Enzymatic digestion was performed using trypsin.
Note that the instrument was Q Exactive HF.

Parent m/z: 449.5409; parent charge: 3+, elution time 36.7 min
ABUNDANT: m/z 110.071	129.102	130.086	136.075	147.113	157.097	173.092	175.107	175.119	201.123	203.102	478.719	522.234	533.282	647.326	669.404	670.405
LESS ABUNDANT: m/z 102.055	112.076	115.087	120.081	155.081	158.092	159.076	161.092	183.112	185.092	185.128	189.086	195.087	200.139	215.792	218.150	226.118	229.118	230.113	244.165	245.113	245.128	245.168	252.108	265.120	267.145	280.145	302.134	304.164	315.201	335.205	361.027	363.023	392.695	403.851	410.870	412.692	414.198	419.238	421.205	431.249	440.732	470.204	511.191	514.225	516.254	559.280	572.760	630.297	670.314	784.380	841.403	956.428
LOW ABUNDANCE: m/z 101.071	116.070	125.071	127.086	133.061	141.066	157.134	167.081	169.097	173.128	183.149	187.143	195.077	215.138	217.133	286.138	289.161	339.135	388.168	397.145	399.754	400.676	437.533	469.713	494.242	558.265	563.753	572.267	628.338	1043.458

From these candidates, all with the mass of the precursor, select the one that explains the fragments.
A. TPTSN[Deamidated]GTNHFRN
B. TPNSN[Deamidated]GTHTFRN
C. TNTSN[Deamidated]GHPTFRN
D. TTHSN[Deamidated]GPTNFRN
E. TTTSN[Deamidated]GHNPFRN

Choose E, TTTSN[Deamidated]GHNPFRN. Series b and y, matched ions: 2 for A, 2 for B, 2 for C, 4 for D and 15 for E.

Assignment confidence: 0.99
Labelled peaks: immonium H (110.071), immonium F (120.081), y1 (133.061), a2 (175.107), b2-H2O (185.092), b2 (203.102), y4²⁺ (267.145), b3-H2O (286.138), y2 (289.161), y6²⁺ (392.695), internal-SN[Deamidated]GH (397.145), y7-NH3²⁺ (412.692), y7²⁺ (421.205), y8-NH3²⁺ (470.204), y8²⁺ (478.719), y4-NH3 (516.254), y9²⁺ (522.234), y4 (533.282), y10-H2O²⁺ (563.753), y10²⁺ (572.760), y5-NH3 (630.297), y5 (647.326), y6 (784.380), y7 (841.403), y8 (956.428), y9 (1043.458)